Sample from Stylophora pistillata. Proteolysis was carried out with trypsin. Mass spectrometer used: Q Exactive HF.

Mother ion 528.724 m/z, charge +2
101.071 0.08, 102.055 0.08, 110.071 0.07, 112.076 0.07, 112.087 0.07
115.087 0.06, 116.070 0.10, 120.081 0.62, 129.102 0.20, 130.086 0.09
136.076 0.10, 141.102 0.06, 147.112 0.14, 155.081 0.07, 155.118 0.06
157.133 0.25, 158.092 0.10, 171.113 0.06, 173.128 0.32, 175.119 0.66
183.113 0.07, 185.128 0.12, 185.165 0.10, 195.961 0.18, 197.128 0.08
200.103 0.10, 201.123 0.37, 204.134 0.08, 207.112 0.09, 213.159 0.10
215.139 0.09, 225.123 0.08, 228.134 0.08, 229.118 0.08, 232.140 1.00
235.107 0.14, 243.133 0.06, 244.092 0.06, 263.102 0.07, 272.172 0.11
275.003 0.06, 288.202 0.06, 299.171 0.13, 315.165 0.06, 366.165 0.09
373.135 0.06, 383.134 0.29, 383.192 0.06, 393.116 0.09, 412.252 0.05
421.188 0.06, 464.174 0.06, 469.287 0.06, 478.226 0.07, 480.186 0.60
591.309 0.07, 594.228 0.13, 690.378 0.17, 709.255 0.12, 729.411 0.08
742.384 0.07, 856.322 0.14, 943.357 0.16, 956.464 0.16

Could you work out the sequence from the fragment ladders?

Precursor (2+) at m/z 528.724: neutral mass 1055.433 Da.

With water plus a proton (19.018) as the starting point, the y ladder from the C-terminus reads:
y1 175.119: +156.101 = R
y2 232.140: +57.021 = G
y3 383.134: +150.994 = C(+47.98)
y4 480.186: +97.052 = P
y5 594.228: +114.042 = N
y6 709.255: +115.027 = D
y7 856.322: +147.067 = F
y8 943.357: +87.035 = S
Step from the last y ion to MH+: 113.08 = L/I

The peptide in the match is ISFDNPC[Trioxidation]GR, at 1055.434 Da by calculation. The ladders do not distinguish L from I.

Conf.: 0.90
Annotated peaks:
| m/z | ion |
|---|---|
| 112.087 | immonium R-NH3 |
| 120.081 | immonium F |
| 158.092 | y1-NH3 |
| 173.128 | a2 |
| 175.119 | y1 |
| 183.113 | b2-H2O |
| 201.123 | b2 |
| 207.112 | internal SF-CO |
| 232.140 | y2 |
| 235.107 | internal SF |
| 263.102 | internal FD |
| 383.134 | y3 |
| 464.174 | internal SFDN |
| 480.186 | y4 |
| 594.228 | y5 |
| 709.255 | y6 |
| 856.322 | y7 |
| 943.357 | y8 |